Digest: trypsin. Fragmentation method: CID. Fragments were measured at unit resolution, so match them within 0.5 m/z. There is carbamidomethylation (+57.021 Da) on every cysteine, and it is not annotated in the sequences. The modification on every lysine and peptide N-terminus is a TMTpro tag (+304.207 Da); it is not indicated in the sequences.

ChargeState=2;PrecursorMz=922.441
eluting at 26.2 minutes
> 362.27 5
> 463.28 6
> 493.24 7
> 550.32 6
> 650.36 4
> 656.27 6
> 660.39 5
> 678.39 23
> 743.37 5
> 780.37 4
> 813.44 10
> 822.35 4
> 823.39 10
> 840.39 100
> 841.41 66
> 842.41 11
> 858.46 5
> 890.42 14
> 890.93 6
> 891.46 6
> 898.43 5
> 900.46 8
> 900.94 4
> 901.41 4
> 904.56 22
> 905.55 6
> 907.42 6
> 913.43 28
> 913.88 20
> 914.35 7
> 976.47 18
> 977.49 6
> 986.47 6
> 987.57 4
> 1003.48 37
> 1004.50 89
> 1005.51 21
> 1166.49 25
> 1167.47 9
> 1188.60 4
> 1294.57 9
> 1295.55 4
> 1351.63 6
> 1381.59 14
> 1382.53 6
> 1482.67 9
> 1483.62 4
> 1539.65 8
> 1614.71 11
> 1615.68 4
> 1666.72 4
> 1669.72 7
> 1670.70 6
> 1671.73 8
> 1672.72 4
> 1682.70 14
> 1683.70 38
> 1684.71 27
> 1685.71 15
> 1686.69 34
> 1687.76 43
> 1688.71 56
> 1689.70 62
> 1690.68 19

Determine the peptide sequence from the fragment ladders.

From precursor m/z 922.441 and charge 2+, the neutral mass comes to 1842.867 Da.

y series, read from the C-terminus, beginning at water plus a proton (19.018):
y? 493.24: +474.22 = residues left unassigned
y? 656.27: +163.03 = Y
y? 743.37: +87.10 = S
y? 840.39: +97.02 = P
y? 1003.48: +163.09 = Y
y? 1166.49: +163.01 = Y
y? 1294.57: +128.08 = Q
y? 1381.59: +87.02 = S
y? 1482.67: +101.08 = T
Subtract the last y ion from the whole peptide (MH+): 361.20 = G with the terminal +304.21

Reading from the N-terminal end, the b series starts at a proton (1.007):
b1 362.27: +361.26 = G with the terminal +304.21
b2 463.28: +101.01 = T
b3 550.32: +87.04 = S
b4 678.39: +128.07 = Q
b6 1004.50: +326.11 = perhaps Y + Y
b8 1188.60: +184.10 = possibly A + L/I, or P + S (order not shown)
b9 1351.63: +163.03 = Y
b? 1669.72: +318.09 = residues left unassigned
From the end of the b ladder to the whole peptide (MH+, less water): 156.14 = R

Partial sequence: GTSQYYPSY{318.09}R.

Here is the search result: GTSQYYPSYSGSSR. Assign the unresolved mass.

The gap of 318.09 is SGSS, calculated 318.118.
The peptide's calculated mass is 1842.871 Da.

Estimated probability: 0.99
Interpreted peaks: 840.39: y8 | 1004.50: b6 | 1003.48: y9 | 913.43: precursor-H2O(2+) | 1166.49: y10 | 678.39: b4 | 1005.51: b6 M+1 | 976.47: a6 | 1381.59: y12 | 823.39: b5-H2O or y8-NH3 | 813.44: a5 | 1167.47: y10 M+1 | 1482.67: y13 | 1294.57: y11 | 1669.72: b13 | 493.24: y5 | 463.28: b2 | 1670.70: b13 M+1 | 1351.63: b9 | 656.27: y6 | 550.32: b3 | 1382.53: y12 M+1 | 743.37: y7 | 362.27: b1 | 660.39: b4-H2O | 1188.60: b8 | 650.36: a4 | 1483.62: y13 M+1 | 1295.55: y11 M+1 | 822.35: y8-H2O